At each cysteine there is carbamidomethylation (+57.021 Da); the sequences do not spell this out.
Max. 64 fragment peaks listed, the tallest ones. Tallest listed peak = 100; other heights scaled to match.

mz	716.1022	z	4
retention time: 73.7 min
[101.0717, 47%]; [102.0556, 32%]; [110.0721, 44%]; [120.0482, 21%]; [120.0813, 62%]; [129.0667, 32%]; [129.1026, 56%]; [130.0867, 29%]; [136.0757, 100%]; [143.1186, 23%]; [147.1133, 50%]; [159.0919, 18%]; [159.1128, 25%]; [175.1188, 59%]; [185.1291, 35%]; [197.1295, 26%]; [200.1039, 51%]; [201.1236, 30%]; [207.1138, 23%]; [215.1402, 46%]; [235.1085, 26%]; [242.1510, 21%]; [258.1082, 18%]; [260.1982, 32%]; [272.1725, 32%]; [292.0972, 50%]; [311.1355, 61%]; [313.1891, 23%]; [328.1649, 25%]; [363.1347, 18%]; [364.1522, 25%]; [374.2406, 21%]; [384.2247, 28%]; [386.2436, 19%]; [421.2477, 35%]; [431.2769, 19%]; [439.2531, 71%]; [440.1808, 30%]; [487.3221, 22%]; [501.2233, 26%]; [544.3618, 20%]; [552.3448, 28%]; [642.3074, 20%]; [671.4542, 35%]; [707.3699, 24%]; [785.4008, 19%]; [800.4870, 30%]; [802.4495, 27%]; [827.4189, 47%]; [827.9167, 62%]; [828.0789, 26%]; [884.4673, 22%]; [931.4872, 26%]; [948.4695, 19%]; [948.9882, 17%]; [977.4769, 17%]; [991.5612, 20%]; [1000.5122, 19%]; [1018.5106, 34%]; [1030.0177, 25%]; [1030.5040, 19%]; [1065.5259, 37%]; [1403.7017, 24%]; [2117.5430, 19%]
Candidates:
1) SGM[+15.9949]AQQIAYEIHLEQQSEEELQKR (firm)
Modified residues: oxidation on M3; Matched intensity: 40%; Cleavages seen: 13 of 23; Taxon: Homo sapiens; Order taken from the database: S1-M3, Q5-I7, E10-I11, H12-L13, E14-Q16, Q22-K23
Annotation: 175.1188: y1, 431.2769: y3, 544.3618: y4, 802.4495: y6, 931.4872: y7, 1018.5106: y8, 1403.7017: y11, 827.4189: y13++, 948.4695: y15++, 1030.0177: y16++, 1065.5259: y17++, 292.0972: b3, 363.1347: b4, 785.4008: y6-NH3, 1000.5122: y8-H2O, 313.1891: QIA internal, 328.1649: AQQ internal, 364.1522: AYE internal, 501.2233: EEEL internal, 101.0717: immonium Q, 102.0556: immonium E, 110.0721: immonium H, 136.0757: immonium Y, 827.9167: y13++ iso1

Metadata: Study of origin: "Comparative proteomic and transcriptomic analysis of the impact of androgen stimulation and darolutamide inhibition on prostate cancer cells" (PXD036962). The sample is from Homo sapiens. Sample conditions: strain: VCaP; material: prostate cancer cell line. Protease used: trypsin. MS instrument: Q Exactive Plus | fragmentation: HCD.